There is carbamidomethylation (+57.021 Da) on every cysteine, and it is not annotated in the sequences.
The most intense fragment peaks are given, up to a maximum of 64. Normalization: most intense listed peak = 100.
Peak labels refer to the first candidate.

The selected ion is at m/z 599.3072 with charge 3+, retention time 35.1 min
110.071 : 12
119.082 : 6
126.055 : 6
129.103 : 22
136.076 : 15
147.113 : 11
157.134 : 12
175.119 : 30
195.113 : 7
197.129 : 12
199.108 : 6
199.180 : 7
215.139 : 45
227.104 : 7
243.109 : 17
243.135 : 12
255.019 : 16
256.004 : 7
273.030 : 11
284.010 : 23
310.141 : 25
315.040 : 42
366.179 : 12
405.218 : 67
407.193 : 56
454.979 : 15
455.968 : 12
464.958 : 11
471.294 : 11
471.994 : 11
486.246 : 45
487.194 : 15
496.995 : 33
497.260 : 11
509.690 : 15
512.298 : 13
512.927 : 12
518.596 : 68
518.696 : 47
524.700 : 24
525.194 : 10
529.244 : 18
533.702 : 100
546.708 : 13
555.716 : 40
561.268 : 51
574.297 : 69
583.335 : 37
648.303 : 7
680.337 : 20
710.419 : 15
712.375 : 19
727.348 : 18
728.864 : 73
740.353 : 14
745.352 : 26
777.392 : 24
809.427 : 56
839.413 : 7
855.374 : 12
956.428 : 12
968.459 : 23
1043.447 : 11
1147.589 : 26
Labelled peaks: y1 +R (175.119), y4 +SHL (512.298), y5 +A (583.335), y6 +E (712.375), y7 +P (809.427), y7^2 (405.218), y9^2 +PS (497.260), y11 +PG (1147.589), y11^2 (574.297), y13^2 +PD (680.337), y14^2 +P (728.864), y14^3 (486.246), y15^2 +P (777.392), y15^3 (518.596), b2 +EL (243.135), a2 (215.139), int PPD (310.141), int PPPD (407.193), int PPPDPG (561.268), immonium H (110.071)
Interpretation: ELPPPDPGPSPEASHLR (prob. 99%)
Modifications: none; Monoisotopic mass: 1794.8901 Da; Precursor mass error: +5.4 ppm; Backbone bonds with an ion: 10 of 16; Protein match: Zinc finger protein 263 (ZNF263, O14978); Residues: 27-43

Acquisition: The sample analysed here came from Homo sapiens. The experiment used HCD for fragmentation.